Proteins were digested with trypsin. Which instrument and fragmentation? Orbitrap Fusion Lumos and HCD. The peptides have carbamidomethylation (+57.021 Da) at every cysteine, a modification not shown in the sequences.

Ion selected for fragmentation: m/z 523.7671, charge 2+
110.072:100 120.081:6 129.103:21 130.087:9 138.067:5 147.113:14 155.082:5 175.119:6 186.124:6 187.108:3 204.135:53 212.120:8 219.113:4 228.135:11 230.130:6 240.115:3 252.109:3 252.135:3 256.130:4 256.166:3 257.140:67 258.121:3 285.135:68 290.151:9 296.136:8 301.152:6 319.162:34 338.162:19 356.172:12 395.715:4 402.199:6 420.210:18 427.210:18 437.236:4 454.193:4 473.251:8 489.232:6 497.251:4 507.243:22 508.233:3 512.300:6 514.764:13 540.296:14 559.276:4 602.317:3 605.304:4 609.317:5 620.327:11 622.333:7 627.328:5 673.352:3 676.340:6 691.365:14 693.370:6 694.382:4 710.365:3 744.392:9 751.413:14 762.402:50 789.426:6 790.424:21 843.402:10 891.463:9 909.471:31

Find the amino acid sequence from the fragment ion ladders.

Taking the precursor at m/z 523.7671 with its charge of 2+, we get a neutral mass of 1045.520 Da.

Reading the y ions from the C-terminus, with water plus a proton (19.018) as the start:
y1 147.113: +128.095 = K
y2 204.135: +57.022 = G
y3 319.162: +115.027 = a mass that would fit D
y4 420.210: +101.048 = T
y5 507.243: +87.033 = S
y6 620.327: +113.084 = L/I
y7 691.365: +71.038 = A
y8 762.402: +71.037 = A
y9 909.471: +147.069 = F
Delta (MH+ - last y): 137.06 = H

b-ion series, N-terminus onward, starting at 1.007 (a proton):
b2 285.135: +284.128 = perhaps F + H (order unknown)
b3 356.172: +71.037 = A
b4 427.210: +71.038 = A
b5 540.296: +113.086 = L/I
b6 627.328: +87.032 = S
b8 843.402: +216.074 = perhaps D + T, or E + S (order unknown)
Step from the final b ion to the whole peptide (MH+ - H2O): 185.11 = perhaps G + K (order unknown)

Result: HFAALST[115.027]GK, incomplete where a mass is shown. Leu and Ile weigh the same, so both are written L.

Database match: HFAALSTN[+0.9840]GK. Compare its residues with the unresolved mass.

Gap 115.027 -> N[+0.9840] (115.027)
Calculated mass 1045.519 Da; observed 1045.520 Da.

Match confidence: 99%
Matched peaks:
147.113 y1
204.135 y2
319.162 y3
420.210 y4
507.243 y5
620.327 y6
691.365 y7
762.402 y8
909.471 y9
285.135 b2
356.172 b3
427.210 b4
540.296 b5
627.328 b6
843.402 b8
129.103 y1-H2O
130.087 y1-NH3
186.124 y2-H2O
187.108 y2-NH3
301.152 y3-H2O
402.199 y4-H2O
489.232 y5-H2O
602.317 y6-H2O
673.352 y7-H2O
744.392 y8-H2O
891.463 y9-H2O
338.162 b3-H2O
609.317 b6-H2O
710.365 b7-H2O
257.140 a2
512.300 a5
514.764 precursor-H2O++
219.113 internal FA
256.166 internal AAL
290.151 internal FAA
110.072 immonium H
120.081 immonium F